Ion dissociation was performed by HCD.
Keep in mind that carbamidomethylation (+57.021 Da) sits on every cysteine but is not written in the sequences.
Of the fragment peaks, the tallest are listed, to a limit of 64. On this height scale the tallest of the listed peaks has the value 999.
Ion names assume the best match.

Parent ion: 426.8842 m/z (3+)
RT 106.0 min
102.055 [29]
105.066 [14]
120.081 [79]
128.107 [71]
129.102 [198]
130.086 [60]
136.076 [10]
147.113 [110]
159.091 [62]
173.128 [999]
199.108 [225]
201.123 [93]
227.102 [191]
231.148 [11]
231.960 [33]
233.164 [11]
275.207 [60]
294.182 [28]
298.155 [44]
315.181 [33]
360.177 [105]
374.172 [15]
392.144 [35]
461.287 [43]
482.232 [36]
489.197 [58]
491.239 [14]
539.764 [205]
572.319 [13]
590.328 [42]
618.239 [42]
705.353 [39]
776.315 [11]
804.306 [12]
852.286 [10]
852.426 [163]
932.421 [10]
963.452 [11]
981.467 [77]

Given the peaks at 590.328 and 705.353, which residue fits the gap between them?
The residue matching the gap of 115.025 is aspartate (D), residue mass 115.027.

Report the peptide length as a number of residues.
10 amino acid residues.

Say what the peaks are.
y1 +K at 147.11; y2 +K at 275.21; y3 +W at 461.29; y3++ at 231.15; y4 +E at 590.33; y5 +D at 705.35; y6 +F at 852.43; y7 +E at 981.47; y7++ at 491.24; y8++ +P at 539.76; y8+++ at 360.18; b2 +SI at 201.12; y1-H2O at 129.10; y1-NH3 at 130.09; y4-H2O at 572.32; y7-H2O at 963.45; y7-H2O++ at 482.23; a2 at 173.13; int(PE-CO) at 199.11; int(PE) at 227.10; int(WK) at 315.18; int(PEF) at 374.17; int(EFD) at 392.14; int(PEFD) at 489.20; int(PEFDE) at 618.24; Imm-E at 102.06; Imm-F at 120.08; Imm-W at 159.09

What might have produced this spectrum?
SIPEFDEWKK
P(correct): 99%